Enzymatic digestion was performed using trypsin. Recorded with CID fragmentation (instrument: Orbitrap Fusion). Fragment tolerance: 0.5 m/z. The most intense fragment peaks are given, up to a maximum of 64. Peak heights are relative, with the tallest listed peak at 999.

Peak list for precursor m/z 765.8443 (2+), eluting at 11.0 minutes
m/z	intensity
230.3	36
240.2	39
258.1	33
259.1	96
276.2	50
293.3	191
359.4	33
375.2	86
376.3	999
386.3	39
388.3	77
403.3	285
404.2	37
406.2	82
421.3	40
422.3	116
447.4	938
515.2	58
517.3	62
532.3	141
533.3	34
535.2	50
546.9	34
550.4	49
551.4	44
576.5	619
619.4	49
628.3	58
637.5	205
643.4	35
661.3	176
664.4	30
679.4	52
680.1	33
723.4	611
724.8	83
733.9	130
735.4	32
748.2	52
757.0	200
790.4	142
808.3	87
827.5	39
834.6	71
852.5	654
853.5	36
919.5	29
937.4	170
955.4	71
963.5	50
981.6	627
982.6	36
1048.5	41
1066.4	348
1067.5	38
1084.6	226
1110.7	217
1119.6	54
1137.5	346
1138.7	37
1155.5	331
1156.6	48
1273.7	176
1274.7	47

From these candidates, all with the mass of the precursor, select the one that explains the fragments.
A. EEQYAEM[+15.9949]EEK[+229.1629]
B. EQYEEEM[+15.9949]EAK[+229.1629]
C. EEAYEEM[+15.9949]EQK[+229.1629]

Answer: B (EQYEEEM[+15.9949]EAK[+229.1629]). Matched b and y ions stand at 5 for A, 17 for B and 3 for C.

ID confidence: 99%
Labelled peaks: 376.3 (y1); 447.4 (y2); 576.5 (y3); 723.4 (y4); 852.5 (y5); 981.6 (y6); 1110.7 (y7); 1273.7 (y8); 637.5 (y8^2); 258.1 (b2); 421.3 (b3); 550.4 (b4); 679.4 (b5); 808.3 (b6); 955.4 (b7); 1084.6 (b8); 1155.5 (b9); 359.4 (y1-17); 834.6 (y5-18); 963.5 (y6-18); 240.2 (b2-18); 403.3 (b3-18); 532.3 (b4-18); 661.3 (b5-18); 790.4 (b6-18); 937.4 (b7-18); 1066.4 (b8-18); 1137.5 (b9-18); 230.3 (a2); 757.0 (prec-18^2); 853.5 (y5 iso1); 982.6 (y6 iso1); 1138.7 (b9-18 iso1); 1156.6 (b9 iso1); 1274.7 (y8 iso1)